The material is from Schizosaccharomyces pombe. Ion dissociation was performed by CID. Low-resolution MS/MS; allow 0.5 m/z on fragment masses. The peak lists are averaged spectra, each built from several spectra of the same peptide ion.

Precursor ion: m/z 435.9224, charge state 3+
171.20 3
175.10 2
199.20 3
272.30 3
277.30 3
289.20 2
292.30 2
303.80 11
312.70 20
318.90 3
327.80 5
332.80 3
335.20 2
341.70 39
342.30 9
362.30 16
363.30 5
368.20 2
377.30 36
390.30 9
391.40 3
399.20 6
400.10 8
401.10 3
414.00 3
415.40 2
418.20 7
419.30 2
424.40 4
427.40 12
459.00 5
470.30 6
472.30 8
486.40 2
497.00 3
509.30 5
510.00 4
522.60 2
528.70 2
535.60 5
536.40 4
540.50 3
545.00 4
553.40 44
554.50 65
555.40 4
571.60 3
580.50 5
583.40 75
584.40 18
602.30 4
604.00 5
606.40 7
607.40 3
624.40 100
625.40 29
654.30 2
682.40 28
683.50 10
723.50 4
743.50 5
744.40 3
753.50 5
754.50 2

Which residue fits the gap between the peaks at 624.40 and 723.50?
Gap 99.10: valine (V), residue mass 99.07.

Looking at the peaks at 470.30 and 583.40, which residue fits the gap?
The two peaks differ by 113.10; this matches leucine or isoleucine (L/I), residue mass 113.08.

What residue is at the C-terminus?
It is lysine (K).

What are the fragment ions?
289.20 = y3; 390.30 = y4; 553.40 = y5; 624.40 = y6; 312.70 = y6++; 723.50 = y7; 362.30 = y7++; 470.30 = b4; 583.40 = b5; 682.40 = b6; 341.70 = b6++; 753.50 = b7; 377.30 = b7++; 509.30 = b9++; 303.80 = y6-H2O++; 391.40 = y4 isotope; 584.40 = b5 isotope; 625.40 = y6 isotope; 683.50 = b6 isotope; 754.50 = b7 isotope

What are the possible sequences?
RVVDLVAYTAAK
Conf.: very strong, 99%
Other candidates: -

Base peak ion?
You are looking at y6 at m/z 624.40, which corresponds to the last 6 residues (AYTAAK), charge 1+.

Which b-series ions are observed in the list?
b4, b5, b6, b7 and b9.